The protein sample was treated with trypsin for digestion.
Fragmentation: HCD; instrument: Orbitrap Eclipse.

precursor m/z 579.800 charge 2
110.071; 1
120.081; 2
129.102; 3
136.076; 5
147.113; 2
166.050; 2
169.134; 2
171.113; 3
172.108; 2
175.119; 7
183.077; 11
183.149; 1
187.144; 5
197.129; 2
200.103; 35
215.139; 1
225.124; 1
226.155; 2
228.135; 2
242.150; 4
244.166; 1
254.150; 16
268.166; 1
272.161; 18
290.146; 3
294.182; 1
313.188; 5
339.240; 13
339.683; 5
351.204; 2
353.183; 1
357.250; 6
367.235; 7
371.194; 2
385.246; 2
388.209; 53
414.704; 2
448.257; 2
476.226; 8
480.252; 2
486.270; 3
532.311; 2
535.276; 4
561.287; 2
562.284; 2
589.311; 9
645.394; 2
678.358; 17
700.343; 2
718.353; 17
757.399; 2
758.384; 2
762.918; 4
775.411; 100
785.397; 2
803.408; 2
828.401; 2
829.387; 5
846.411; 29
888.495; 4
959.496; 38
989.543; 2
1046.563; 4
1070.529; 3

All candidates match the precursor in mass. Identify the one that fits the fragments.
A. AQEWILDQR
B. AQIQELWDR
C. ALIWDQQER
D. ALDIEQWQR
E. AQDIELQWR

Answer: B
How many b and y ions match? 4 for A, 10 for B, 1 for C, 1 for D and 4 for E.

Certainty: confident
Annotation: [(175.119, "y1"), (290.146, "y2"), (476.226, "y3"), (589.311, "y4"), (718.353, "y5"), (846.411, "y6"), (959.496, "y7"), (480.252, "y7 2+"), (200.103, "b2"), (313.188, "b3"), (700.343, "y5-H2O"), (828.401, "y6-H2O"), (829.387, "y6-NH3"), (414.704, "y6-H2O 2+"), (1070.529, "y8-NH3"), (535.276, "y8-H2O 2+"), (183.077, "b2-NH3"), (172.108, "a2"), (353.183, "IQE-H2O internal"), (371.194, "IQE internal")]